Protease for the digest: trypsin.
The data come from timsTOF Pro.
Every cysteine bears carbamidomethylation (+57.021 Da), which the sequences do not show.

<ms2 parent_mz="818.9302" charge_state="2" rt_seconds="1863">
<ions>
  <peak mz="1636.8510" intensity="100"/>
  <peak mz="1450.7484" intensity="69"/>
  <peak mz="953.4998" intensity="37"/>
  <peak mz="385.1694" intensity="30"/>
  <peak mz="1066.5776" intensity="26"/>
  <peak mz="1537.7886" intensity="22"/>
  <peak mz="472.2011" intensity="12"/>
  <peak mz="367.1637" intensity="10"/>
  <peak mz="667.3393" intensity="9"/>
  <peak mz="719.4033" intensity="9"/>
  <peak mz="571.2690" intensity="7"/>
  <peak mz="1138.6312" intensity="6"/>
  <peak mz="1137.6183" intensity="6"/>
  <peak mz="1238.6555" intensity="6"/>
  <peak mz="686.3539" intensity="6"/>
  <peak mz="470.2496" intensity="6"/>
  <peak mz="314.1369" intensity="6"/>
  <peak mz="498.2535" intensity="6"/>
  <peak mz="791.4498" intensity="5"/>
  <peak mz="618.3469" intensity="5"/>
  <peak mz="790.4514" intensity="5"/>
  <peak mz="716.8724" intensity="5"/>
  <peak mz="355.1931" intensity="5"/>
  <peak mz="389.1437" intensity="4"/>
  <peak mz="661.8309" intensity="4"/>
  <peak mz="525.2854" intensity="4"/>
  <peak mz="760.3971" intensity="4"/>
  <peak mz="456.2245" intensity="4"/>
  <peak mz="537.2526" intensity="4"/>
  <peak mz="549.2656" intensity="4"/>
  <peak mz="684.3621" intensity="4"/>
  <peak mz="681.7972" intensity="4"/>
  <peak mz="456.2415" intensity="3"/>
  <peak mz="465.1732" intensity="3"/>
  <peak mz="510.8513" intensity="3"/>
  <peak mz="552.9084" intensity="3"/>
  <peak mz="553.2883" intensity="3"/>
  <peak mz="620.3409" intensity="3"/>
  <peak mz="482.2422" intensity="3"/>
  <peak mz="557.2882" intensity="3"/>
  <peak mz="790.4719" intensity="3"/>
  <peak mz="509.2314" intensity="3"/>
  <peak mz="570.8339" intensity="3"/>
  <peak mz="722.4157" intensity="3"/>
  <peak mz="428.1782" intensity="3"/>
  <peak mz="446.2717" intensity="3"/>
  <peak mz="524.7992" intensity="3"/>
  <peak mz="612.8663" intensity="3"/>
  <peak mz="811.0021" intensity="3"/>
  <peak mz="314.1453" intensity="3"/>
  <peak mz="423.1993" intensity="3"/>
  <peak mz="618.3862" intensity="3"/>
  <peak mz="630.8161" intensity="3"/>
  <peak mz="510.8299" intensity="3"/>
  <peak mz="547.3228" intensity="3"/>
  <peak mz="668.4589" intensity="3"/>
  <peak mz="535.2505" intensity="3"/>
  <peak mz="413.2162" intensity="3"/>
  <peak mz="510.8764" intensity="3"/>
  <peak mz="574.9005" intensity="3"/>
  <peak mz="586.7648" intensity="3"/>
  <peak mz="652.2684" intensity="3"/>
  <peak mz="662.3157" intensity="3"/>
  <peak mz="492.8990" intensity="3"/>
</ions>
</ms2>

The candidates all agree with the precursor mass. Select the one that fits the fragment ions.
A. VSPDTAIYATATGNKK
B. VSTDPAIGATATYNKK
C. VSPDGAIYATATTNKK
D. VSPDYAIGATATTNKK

A.

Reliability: 0.99
Fragment annotation:
int PDTA: 385.1694
y4: 446.2717
int PDTAI: 498.2535
y10-H2O 2+: 524.7992
y10-NH3 2+: 525.2854
y5: 547.3228
b6: 571.2690
y6: 618.3469
b7: 684.3621
y14-H2O 2+: 716.8724
y7: 719.4033
y15-H2O 2+: 760.3971
y8: 790.4514
y9: 953.4998
y10: 1066.5776
y11: 1137.6183
y11 isotope: 1138.6312
y12: 1238.6555
y14: 1450.7484
y15: 1537.7886
precursor: 1636.8510